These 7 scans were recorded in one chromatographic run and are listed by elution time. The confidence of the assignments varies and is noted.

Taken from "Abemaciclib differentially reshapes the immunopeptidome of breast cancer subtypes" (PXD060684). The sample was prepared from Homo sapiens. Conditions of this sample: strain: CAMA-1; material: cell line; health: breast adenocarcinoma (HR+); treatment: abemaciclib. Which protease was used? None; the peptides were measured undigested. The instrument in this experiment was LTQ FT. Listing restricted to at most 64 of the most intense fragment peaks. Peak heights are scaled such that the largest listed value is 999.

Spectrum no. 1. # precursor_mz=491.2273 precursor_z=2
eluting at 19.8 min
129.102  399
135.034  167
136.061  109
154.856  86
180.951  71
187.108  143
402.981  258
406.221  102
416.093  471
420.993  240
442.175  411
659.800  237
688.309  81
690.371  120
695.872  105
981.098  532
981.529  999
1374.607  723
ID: unidentified

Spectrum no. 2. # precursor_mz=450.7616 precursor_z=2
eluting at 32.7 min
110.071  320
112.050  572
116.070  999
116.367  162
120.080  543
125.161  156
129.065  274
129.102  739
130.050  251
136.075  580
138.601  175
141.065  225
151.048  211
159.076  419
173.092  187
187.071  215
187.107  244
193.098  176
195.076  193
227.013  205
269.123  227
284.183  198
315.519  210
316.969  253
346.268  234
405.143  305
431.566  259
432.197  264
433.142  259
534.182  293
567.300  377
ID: unassigned

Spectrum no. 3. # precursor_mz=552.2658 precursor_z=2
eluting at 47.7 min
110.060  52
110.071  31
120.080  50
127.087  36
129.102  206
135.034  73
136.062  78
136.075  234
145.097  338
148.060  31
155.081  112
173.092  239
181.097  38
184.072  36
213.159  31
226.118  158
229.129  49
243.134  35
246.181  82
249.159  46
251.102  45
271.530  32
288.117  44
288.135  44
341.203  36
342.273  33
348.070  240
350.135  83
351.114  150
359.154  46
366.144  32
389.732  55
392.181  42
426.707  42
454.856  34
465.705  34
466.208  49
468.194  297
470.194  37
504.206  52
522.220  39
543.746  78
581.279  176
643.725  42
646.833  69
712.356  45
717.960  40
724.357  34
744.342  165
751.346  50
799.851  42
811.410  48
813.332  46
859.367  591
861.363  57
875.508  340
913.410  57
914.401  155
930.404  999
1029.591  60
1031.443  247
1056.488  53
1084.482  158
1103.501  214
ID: no peptide assigned

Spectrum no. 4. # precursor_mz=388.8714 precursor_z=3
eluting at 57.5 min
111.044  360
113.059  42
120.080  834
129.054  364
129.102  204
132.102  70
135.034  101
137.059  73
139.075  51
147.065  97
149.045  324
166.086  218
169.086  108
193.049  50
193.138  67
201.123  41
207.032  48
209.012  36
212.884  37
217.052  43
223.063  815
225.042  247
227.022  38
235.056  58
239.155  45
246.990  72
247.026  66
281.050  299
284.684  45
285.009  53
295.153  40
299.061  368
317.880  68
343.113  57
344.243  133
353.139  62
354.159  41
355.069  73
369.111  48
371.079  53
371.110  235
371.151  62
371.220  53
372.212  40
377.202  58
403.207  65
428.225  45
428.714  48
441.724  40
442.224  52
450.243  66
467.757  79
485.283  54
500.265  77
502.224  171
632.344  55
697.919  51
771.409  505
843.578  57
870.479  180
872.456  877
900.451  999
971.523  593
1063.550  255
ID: TERDLREVF, probability 0.95
Modified residues: none | Mass error: -1.0 ppm | Residues whose order the peaks leave open: R3-D4, L5-R6
Explained peaks: 166.086: y1 +F, 467.757: y7^2+, 1063.550: y8 +E, 502.224: b4, 771.409: b6 +LR, 900.451: b7 +E, 500.265: b8^2+ +V, 377.202: b6-H2O^2+, 441.724: b7-H2O^2+, 872.456: a7, 120.080: immonium F

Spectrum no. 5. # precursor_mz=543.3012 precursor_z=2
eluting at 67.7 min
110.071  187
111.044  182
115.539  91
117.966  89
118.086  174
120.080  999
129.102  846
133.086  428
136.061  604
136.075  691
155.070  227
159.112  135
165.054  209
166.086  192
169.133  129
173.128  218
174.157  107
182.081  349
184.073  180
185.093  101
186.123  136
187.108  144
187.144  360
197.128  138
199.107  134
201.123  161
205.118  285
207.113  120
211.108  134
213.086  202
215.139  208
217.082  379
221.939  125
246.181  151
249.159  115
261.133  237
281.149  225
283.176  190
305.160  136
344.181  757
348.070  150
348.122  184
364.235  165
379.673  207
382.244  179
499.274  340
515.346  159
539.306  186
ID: no confident match

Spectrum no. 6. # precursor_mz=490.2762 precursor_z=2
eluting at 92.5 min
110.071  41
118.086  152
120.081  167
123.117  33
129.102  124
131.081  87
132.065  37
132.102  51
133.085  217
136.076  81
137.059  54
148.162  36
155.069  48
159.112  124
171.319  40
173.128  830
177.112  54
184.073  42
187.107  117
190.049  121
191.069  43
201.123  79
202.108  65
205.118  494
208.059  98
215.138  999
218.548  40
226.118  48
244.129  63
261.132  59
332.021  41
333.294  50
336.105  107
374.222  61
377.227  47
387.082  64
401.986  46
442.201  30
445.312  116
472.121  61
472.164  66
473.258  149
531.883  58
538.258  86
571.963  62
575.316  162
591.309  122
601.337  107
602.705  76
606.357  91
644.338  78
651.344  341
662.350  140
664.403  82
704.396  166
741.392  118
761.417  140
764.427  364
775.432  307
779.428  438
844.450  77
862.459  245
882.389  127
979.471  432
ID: SLDKFLASV, probability 0.95
Modified residues: none | Mass error: -0.8 ppm | Source protein: Hemoglobin subunit alpha (HBA1, P69905) | Location: 125-133 | Protein's organism: Homo sapiens | Residues whose order the peaks leave open: S1-L2, K4-F5
Explained peaks: 118.086: y1 +V, 205.118: y2 +S, 664.403: y6, 779.428: y7 +D, 201.123: b2 +SL, 591.309: b5 +DKF, 704.396: b6 +L, 775.432: b7 +A, 862.459: b8 +S, 187.107: y2-H2O, 761.417: y7-H2O, 844.450: b8-H2O, 173.128: a2, 120.081: immonium F

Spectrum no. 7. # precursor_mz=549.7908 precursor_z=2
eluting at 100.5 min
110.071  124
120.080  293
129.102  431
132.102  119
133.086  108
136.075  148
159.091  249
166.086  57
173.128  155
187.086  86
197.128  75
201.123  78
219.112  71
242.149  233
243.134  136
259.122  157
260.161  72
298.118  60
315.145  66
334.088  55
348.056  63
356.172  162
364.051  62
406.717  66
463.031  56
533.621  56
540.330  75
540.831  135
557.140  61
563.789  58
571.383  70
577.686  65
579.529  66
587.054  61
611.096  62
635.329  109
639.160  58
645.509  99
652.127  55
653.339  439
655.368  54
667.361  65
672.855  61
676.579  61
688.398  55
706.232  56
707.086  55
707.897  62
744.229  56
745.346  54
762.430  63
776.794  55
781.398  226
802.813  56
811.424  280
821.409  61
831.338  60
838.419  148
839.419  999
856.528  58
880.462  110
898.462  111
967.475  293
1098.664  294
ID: FAHPSLWQL, probability 0.90
Modified residues: none | Mass error: +1.1 ppm | Source protein: Nuclear pore complex protein Nup85 (NUP85, Q9BW27) | Location: 411-419 | Protein's organism: Homo sapiens | Residues whose order the peaks leave open: F1-A2, P4-L6
Explained peaks: 132.102: y1 +L, 260.161: y2 +Q, 880.462: y7, 219.112: b2 +FA, 356.172: b3 +H, 653.339: b6 +PSL, 839.419: b7 +W, 967.475: b8 +Q, 242.149: y2-H2O, 243.134: y2-NH3, 635.329: b6-H2O, 821.409: b7-H2O, 811.424: a7, 173.128: internal SL-CO, 201.123: internal SL, 315.145: internal WQ, 110.071: immonium H, 120.080: immonium F, 159.091: immonium W